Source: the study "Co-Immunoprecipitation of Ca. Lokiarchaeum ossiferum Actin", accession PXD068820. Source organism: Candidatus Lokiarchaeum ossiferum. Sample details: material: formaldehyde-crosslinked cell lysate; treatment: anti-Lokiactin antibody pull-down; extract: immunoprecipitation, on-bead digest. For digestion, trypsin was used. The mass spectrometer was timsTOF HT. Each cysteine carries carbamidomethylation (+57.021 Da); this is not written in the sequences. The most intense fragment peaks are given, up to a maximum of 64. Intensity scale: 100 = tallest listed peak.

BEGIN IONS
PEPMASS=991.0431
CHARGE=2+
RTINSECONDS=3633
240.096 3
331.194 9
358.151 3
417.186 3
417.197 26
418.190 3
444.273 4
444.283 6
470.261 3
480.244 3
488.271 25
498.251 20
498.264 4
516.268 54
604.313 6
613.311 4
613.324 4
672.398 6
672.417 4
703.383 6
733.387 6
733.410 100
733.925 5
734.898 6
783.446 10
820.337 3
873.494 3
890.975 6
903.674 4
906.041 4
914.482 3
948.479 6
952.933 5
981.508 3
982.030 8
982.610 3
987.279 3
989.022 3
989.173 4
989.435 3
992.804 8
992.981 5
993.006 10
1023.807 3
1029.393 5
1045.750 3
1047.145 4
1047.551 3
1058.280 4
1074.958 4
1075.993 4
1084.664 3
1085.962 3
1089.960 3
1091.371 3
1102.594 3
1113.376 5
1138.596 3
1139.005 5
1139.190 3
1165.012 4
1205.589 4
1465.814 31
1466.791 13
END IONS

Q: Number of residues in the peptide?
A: 19 residues long.

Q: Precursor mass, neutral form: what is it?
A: The expression (m/z − 1.00728) × 2 evaluates to 1980.072 Da.

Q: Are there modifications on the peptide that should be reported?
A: Negative.

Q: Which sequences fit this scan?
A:
1) SITDVPGPIDLAVVCIPSK: 0.99

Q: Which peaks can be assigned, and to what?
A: y3 at 331.19 | y4 at 444.28 | y5 at 604.31 | y6 at 703.38 | y8 at 873.49 | y14 at 1465.81 | y14++ at 733.41 | y17++ at 890.98 | b4 at 417.20 | b5 at 516.27 | b6 at 613.32 | b5-H2O at 498.25 | a5 at 488.27 | precursor-H2O++ at 982.03 | internal PGPID at 480.24

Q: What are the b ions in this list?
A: b4, b5 and b6.

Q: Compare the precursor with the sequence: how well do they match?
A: The m/z should be 991.0374 in theory, so the error is +5.8 ppm.